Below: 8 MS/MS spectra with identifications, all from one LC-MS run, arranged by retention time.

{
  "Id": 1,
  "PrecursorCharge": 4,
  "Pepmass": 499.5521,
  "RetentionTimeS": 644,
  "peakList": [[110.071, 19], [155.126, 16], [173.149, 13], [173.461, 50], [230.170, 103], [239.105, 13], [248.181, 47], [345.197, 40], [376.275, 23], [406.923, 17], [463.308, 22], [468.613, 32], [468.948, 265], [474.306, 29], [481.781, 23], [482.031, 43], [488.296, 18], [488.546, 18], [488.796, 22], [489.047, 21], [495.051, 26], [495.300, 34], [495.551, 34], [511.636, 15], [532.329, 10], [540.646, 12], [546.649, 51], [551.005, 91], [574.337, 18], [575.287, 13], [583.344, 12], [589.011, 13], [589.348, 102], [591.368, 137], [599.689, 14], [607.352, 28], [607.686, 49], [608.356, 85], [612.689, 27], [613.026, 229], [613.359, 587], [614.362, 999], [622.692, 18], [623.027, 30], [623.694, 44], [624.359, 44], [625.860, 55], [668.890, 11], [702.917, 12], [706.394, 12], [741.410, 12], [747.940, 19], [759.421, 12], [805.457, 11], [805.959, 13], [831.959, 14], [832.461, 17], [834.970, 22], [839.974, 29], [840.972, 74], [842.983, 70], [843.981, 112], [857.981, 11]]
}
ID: (tmt)-DTEK(tmt)K(tmt)DQSK(tmt) 0.99
Mass error: -1.3 ppm; Share of listed intensity explained: 22%; Protein: A-kinase anchor protein 4 (AKAP4, Q5JQC9); Residues: 84-92
Assignments: 468.95 [b6^3]; 591.37 [y3]; 230.17 [tag ion]; 551.01 [y8^3]; 345.20 [b1]; 495.30 [p-17^4]; 495.55 [p-17^4 13C]; 474.31 [y6^3]; 495.05 [p-18^4]; 376.28 [y1]; 463.31 [y2]; 574.34 [y3-17]; 511.64 [b7^3]; 575.29 [b3]; 540.65 [b8^3]; 706.39 [y4]; 702.92 [b6^2]; 532.33 [y5^2]

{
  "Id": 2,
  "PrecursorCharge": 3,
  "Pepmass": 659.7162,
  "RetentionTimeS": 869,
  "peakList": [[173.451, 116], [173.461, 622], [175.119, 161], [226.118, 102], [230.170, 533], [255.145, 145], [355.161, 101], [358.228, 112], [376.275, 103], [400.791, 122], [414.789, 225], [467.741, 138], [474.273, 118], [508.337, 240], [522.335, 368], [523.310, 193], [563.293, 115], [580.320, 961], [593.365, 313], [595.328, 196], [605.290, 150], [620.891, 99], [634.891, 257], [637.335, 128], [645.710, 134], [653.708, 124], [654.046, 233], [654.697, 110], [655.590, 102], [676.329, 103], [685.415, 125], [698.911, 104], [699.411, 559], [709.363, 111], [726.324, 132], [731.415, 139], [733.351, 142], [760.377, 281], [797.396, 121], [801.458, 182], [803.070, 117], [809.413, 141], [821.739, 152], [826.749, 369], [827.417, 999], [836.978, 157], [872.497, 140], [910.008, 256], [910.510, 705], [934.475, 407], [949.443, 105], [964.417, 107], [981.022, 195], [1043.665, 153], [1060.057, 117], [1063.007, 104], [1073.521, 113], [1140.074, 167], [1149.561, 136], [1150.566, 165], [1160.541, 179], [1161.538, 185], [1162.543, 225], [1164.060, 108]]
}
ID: (tmt)-K(tmt)LQGGTPQEPPNPR 0.90
Mass error: +3.0 ppm; Share of listed intensity explained: 35%; Protein: Kinesin light chain 2 (KLC2, Q9H0B6); Residues: 563-576
Assignments: 580.32 [y5]; 699.41 [b9^2]; 230.17 [tag ion]; 934.48 [y8]; 522.34 [b6^2]; 634.89 [b8^2]; 654.05 [p-18^3 13C]; 414.79 [b3^2]; 1150.57 [y11 13C]; 175.12 [y1]; 1043.67 [b6]; 255.15 [y2-17]; 467.74 [y8^2]; 1149.56 [y11]; 653.71 [p-18^3]; 563.29 [y5-17]; 709.36 [y6]; 355.16 [int. PQE]

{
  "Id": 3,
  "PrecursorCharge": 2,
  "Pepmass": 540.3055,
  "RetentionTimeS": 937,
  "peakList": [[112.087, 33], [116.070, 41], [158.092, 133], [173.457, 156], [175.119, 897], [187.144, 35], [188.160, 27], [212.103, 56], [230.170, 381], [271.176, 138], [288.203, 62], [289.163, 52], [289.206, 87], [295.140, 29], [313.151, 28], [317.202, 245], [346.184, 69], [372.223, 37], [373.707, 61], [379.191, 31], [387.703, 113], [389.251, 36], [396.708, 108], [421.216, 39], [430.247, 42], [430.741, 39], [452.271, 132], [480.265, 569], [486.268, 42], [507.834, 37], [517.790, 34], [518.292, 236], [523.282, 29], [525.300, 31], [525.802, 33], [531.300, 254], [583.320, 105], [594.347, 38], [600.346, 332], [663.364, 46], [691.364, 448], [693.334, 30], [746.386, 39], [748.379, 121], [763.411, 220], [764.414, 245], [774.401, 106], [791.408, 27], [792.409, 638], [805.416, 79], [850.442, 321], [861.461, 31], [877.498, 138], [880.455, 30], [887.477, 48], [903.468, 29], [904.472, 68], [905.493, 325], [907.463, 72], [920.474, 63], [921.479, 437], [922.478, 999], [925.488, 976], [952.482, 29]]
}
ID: (tmt)-SYPNTLR 0.99
Mass error: -0.9 ppm; Share of listed intensity explained: 56%; Protein: Tektin-3 (TEKT3, Q9BXF9); Residues: 479-485
Assignments: 175.12 [y1]; 792.41 [b5]; 480.27 [b2]; 691.36 [b4]; 230.17 [tag ion]; 600.35 [y5]; 905.49 [b6]; 531.30 [p-18^2]; 764.41 [a5]; 317.20 [b1]; 763.41 [y6]; 877.50 [a6]; 271.18 [y2-17]; 158.09 [y1-17]; 452.27 [a2]; 774.40 [b5-18]; 583.32 [y5-17]; 289.21 [a1]; 288.20 [y2]; 212.10 [int. PN]; 887.48 [b6-18]; 663.36 [a4]; 486.27 [y4-17]; 746.39 [y6-17]; 372.22 [y3-17]; 389.25 [y3]; 112.09 [imm. R-17]; 295.14 [int. PNT-18]; 313.15 [int. PNT]

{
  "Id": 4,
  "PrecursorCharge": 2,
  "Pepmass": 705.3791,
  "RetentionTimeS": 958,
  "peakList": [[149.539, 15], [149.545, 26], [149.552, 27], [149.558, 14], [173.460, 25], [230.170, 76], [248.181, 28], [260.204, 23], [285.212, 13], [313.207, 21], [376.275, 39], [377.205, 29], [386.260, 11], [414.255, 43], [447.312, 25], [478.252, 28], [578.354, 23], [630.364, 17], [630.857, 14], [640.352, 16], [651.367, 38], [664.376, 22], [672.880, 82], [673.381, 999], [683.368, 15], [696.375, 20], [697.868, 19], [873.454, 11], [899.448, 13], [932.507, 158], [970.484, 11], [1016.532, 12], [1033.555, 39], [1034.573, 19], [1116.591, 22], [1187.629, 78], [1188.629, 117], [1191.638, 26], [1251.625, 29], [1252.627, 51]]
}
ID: (tmt)-M(ox)TPEQMAK(tmt) 0.99
Mass error: -1.7 ppm; Share of listed intensity explained: 67%; Protein: Unconventional myosin-VI (MYO6, Q9UM54); Residues: 1053-1060
Assignments: 673.38 [p-64^2]; 932.51 [y6]; 230.17 [tag ion]; 414.26 [b2-64]; 376.28 [y1]; 1033.56 [y7]; 377.21 [b1]; 478.25 [b2]; 447.31 [y2]; 578.35 [y3]; 696.38 [p-18^2]; 640.35 [b4-64]; 899.45 [b6-64]; 1016.53 [y7-17]; 970.48 [b7-64]

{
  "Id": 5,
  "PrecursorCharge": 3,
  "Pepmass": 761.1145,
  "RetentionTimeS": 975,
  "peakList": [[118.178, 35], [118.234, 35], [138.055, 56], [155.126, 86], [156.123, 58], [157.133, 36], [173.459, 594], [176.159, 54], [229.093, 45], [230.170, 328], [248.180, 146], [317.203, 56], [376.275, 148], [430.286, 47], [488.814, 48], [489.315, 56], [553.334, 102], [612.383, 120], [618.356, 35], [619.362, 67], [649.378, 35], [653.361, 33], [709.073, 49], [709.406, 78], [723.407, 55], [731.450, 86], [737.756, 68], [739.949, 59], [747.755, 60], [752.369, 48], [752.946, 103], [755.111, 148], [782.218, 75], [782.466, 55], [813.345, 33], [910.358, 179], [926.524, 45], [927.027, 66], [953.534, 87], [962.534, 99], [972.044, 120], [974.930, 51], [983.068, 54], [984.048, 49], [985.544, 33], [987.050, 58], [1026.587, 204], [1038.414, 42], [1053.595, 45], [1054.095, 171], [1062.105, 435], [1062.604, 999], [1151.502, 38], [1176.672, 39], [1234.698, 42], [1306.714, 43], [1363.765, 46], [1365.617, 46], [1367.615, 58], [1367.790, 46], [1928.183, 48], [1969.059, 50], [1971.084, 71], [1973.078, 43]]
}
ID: (tmt)-SIMK(tmt)EEEK(tmt)NEK(tmt) 0.90
Mass error: +2.0 ppm; Share of listed intensity explained: 21%; Protein: Coiled-coil domain-containing protein 40 (CCDC40, Q4G0X9); Residues: 540-550
Assignments: 230.17 [tag ion]; 755.11 [p-18^3]; 376.28 [y1]; 553.33 [y5^2]; 953.53 [b10^2]; 619.36 [y3]; 927.03 [y9^2 13C]; 317.20 [b1]; 489.32 [y4^2 13C]; 983.07 [y10^2]; 488.81 [y4^2]; 430.29 [b2]; 926.52 [y9^2]; 1234.70 [y6]; 1176.67 [b6]; 653.36 [b7^2]
Apparently also in the isolation window: (tmt)-C(cam)SC(cam)ASDGALVPR [z=2] - 612.38 [y6]; 910.36 [b6]; 1038.41 [b8]; 1151.50 [b9]

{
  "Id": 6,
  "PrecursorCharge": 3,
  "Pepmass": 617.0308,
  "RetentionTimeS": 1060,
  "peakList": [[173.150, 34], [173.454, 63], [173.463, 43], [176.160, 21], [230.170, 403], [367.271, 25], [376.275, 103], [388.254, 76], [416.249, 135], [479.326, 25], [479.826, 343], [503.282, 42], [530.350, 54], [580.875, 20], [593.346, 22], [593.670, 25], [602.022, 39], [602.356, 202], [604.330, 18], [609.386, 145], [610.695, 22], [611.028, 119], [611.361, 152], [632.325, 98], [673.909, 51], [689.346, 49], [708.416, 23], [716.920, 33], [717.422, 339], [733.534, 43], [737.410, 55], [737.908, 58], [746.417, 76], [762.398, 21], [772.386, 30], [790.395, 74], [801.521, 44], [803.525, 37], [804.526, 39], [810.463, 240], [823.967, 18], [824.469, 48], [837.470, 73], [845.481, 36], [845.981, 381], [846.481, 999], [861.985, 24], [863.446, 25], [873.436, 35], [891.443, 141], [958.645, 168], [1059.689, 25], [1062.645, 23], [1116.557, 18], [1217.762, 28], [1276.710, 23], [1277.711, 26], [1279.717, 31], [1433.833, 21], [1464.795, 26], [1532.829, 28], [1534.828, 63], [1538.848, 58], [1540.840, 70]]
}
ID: (tmt)-WSEGTTPQK(tmt)K(tmt) 0.99
Mass error: -0.4 ppm; Share of listed intensity explained: 50%; Protein: Calcium-binding tyrosine phosphorylation-regulated protein (CABYR, O75952); Residues: 70-79
Assignments: 230.17 [tag ion]; 479.83 [y4^2]; 717.42 [y9^2]; 958.65 [y4]; 611.36 [p-17^3]; 609.39 [y7^2]; 891.44 [b6]; 416.25 [b1]; 611.03 [p-18^3]; 376.28 [y1]; 632.33 [b3]; 388.25 [a1]; 790.40 [b5]; 737.91 [b9^2 13C]; 737.41 [b9^2]; 530.35 [y5^2]; 673.91 [y8^2]; 689.35 [b4]; 733.53 [y2]; 503.28 [b2]; 873.44 [b6-18]; 772.39 [b5-18]; 1217.76 [y7]; 1059.69 [y5]; 367.27 [y2^2]; 863.45 [a6]; 708.42 [y9-18^2]; 762.40 [a5]; 1433.83 [y9]; 580.88 [y6^2]; 1116.56 [b8]; 604.33 [a3]

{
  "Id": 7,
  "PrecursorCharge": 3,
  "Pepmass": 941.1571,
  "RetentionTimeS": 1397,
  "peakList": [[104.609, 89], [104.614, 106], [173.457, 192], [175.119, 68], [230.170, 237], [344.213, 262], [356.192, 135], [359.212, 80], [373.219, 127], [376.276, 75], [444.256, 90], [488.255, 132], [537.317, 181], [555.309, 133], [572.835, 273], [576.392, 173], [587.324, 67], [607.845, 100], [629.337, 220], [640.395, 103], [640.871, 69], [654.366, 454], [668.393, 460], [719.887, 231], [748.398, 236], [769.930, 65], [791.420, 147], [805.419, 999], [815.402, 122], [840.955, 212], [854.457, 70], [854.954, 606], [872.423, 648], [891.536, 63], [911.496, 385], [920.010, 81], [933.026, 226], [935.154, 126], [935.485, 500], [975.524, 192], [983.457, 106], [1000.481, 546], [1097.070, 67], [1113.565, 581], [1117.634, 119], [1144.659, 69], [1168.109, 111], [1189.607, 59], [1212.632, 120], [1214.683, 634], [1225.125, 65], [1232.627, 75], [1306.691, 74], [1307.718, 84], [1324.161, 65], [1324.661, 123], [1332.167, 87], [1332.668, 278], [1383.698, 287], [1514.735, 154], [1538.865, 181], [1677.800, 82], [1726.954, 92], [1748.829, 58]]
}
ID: (tmt)-EEVK(tmt)EAYMGNVLQGGEGQAPTR 0.99
Mass error: +0.5 ppm; Share of listed intensity explained: 65%; Protein: Acetyl-CoA acetyltransferase, mitochondrial (ACAT1, P24752); Residues: 84-105
Assignments: 805.42 [b10^2]; 872.42 [y9]; 854.95 [b11^2]; 1113.57 [y11]; 1000.48 [y10]; 935.49 [p-17^3]; 654.37 [b7^2]; 911.50 [b12^2]; 1383.70 [y14]; 572.84 [b6^2]; 230.17 [tag ion]; 748.40 [b9^2]; 719.89 [b8^2]; 629.34 [y6]; 975.52 [b13^2]; 537.32 [b5^2]; 1514.74 [y15]; 356.19 [y3-17]; 488.26 [b2]; 373.22 [y3]; 935.15 [p-18^3]; 815.40 [y8]; 1212.63 [y12]; 983.46 [y10-17]; 444.26 [y4]; 1307.72 [b7]; 1677.80 [y16]; 359.21 [b1]; 1144.66 [b6]; 175.12 [y1]; 1097.07 [b16^2]; 587.32 [b3]; 1225.13 [b19^2]; 1189.61 [b18^2]; 1748.83 [y17]
Apparently also in the isolation window: (tmt)-NPNLPPETVDSLK(tmt) [z=2] - 376.28 [y1]; 555.31 [b3]; 576.39 [y3]; 668.39 [b4]; 891.54 [y6]; 1117.63 [y8]; 1214.68 [y9]; 1306.69 [b10]; 1538.87 [y12]

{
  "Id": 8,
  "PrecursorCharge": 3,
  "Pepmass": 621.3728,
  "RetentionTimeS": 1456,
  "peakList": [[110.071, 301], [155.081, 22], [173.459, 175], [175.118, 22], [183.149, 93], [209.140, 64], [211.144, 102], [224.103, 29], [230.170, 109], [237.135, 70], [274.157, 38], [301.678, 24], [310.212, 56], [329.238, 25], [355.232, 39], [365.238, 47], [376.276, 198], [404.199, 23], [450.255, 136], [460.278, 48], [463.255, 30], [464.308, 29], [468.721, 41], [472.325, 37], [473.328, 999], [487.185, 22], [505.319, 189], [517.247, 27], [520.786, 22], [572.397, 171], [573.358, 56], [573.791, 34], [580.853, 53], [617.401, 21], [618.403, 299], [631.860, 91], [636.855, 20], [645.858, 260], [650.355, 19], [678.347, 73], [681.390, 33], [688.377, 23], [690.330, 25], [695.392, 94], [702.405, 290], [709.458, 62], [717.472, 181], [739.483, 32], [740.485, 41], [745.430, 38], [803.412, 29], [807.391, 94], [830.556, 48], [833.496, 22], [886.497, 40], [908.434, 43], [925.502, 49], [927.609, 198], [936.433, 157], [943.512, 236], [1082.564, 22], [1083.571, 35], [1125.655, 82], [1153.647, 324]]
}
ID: (tmt)-VMIEPSGPIHVPK(tmt) 0.99
Mass error: +3.5 ppm; Share of listed intensity explained: 60%; Protein: Nephronectin (NPNT, Q6UXI9); Residues: 259-271
Assignments: 473.33 [y2]; 1153.65 [b9]; 110.07 [imm. H]; 702.41 [b4]; 645.86 [b10^2]; 943.51 [b7]; 376.28 [y1]; 572.40 [y3]; 230.17 [tag ion]; 211.14 [int. PI]; 695.39 [b11^2]; 183.15 [int. PI-28]; 1125.66 [a9]; 237.14 [int. HV]; 209.14 [int. HV-28]; 709.46 [y4]; 573.36 [b3]; 580.85 [y9^2]; 925.50 [b7-18]; 460.28 [b2]; 886.50 [b6]; 355.23 [y4^2]; 329.24 [b1]; 155.08 [int. GP]; 636.86 [b10-18^2]

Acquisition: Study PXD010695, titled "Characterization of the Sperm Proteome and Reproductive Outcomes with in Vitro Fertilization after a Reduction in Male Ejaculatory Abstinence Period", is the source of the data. Derived from Homo sapiens. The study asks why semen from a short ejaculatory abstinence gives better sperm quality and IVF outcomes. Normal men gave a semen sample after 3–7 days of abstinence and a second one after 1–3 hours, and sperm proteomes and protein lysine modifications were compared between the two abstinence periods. Recorded for this sample: material: sperm from semen; clinical group: normal. Protease used: trypsin. Setup: Orbitrap Fusion, HCD.